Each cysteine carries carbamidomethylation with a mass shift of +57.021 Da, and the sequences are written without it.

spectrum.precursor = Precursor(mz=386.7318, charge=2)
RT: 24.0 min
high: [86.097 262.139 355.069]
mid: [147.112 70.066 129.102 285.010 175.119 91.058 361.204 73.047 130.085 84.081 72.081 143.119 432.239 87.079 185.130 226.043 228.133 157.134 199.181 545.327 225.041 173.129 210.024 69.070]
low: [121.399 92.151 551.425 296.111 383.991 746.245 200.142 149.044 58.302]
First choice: GGILAVDK
Estimated confidence: very strong, 99%
Formula: C34H61N9O11
Calculated monoisotopic mass: 771.4491 Da
Share of listed intensity explained: 53%
Cleavages seen: 5 of 7
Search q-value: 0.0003
Source protein: Amino acid ABC transporter, amino acid-binding protein/permease protein (SPD_0412, A0A0H2ZNS9)
Protein's organism: Streptococcus pneumoniae
Order not fixed by the main ion series: G1-I3
Identified fragments: [(72.081, "Imm-V"), (84.081, "Imm-K-NH3"), (86.097, "Imm-L/I"), (129.102, "y1-H2O"), (130.085, "y1-NH3"), (147.112, "y1"), (228.133, "b3"), (262.139, "y2"), (361.204, "y3"), (432.239, "y4"), (545.327, "y5")]

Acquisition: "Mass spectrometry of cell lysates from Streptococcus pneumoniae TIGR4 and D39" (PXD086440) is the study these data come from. Species listed for the study: Streptococcus pneumoniae TIGR4 and Streptococcus pneumoniae D39. Protein digestion was performed with trypsin. Data were collected on Q Exactive HF.